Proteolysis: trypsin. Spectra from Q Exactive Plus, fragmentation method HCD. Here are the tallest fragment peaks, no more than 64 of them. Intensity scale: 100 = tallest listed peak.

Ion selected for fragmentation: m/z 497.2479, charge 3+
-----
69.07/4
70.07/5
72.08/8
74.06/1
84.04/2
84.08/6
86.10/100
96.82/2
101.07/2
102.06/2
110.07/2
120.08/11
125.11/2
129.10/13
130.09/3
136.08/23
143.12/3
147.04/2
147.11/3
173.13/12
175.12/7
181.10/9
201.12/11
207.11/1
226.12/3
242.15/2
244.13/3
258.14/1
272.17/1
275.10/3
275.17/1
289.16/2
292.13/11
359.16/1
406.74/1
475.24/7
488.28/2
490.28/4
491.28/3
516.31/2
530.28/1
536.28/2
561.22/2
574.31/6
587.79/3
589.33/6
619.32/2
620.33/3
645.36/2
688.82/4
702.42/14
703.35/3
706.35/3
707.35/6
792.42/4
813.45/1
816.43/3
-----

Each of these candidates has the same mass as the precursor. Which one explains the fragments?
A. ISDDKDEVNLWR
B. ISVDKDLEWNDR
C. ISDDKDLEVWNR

ISDDKDLEVWNR, listed as C. Tally of matched b and y ions: 6 for A, 3 for B and 10 for C.

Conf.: high
Ions assigned: 175.12 [y1], 289.16 [y2], 475.24 [y3], 574.31 [y4], 703.35 [y5], 816.43 [y6], 530.28 [y8(2+)], 587.79 [y9(2+)], 688.82 [y11(2+)], 201.12 [b2], 173.13 [a2], 244.13 [int. DK], 72.08 [V immonium], 84.04 [E-18 immonium], 84.08 [K-17 immonium], 86.10 [L/I immonium], 102.06 [E immonium]